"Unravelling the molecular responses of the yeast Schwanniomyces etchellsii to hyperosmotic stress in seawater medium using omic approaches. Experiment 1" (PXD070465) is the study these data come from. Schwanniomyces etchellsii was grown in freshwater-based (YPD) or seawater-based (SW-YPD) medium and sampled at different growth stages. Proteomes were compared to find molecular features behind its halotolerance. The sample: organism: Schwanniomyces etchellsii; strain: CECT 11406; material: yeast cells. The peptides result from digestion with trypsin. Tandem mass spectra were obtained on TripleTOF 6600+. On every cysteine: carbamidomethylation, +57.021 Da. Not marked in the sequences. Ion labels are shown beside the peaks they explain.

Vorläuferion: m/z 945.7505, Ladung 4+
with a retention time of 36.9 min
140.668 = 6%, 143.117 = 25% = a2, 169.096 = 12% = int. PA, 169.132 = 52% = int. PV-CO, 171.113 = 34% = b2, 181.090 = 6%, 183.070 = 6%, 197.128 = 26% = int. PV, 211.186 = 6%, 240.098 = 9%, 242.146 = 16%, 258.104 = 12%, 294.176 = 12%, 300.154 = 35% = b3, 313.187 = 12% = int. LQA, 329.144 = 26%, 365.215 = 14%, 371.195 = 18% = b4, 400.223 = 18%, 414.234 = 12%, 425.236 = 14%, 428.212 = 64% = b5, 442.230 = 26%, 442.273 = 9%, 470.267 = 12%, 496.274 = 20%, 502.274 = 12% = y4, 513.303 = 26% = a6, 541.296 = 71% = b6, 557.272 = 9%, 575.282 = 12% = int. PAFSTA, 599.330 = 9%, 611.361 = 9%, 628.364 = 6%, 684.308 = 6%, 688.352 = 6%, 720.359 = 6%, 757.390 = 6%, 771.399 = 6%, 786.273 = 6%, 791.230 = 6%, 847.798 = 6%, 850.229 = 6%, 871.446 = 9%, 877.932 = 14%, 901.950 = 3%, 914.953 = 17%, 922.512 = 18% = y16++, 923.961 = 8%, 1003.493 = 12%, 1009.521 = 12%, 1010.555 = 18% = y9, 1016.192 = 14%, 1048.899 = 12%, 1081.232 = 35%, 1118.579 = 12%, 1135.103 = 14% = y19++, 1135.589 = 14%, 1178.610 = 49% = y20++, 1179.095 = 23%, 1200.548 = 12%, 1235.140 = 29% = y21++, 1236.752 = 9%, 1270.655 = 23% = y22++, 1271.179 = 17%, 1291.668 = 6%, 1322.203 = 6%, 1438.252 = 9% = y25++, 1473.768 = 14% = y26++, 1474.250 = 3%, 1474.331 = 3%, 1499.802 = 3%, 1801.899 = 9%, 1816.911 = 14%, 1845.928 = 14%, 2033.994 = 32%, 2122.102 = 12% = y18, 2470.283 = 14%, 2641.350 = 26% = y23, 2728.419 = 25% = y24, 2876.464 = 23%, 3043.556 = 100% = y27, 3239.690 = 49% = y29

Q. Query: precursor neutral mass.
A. Neutral mass: 3778.973 Da; formula: (m/z − 1.00728) × 4.

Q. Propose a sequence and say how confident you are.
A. {"AVEAGIPVPAFSTALSFYDGYRSEKLPANLLQAQR": "99%"}

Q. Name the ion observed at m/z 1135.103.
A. The peak at m/z 1135.103 is the ion y19++, which here means the last 19 residues (FYDGYRSEKLPANLLQAQR), charge 2+.

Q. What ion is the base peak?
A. For m/z 3043.556, the assignment is y27: the last 27 residues (PAFSTALSFYDGYRSEKLPANLLQAQR), charge 1+.

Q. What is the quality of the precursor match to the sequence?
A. The calculated m/z comes out at 945.7493, for an error of +1.2 ppm.

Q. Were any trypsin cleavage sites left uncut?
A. 2, located after R22 and K25.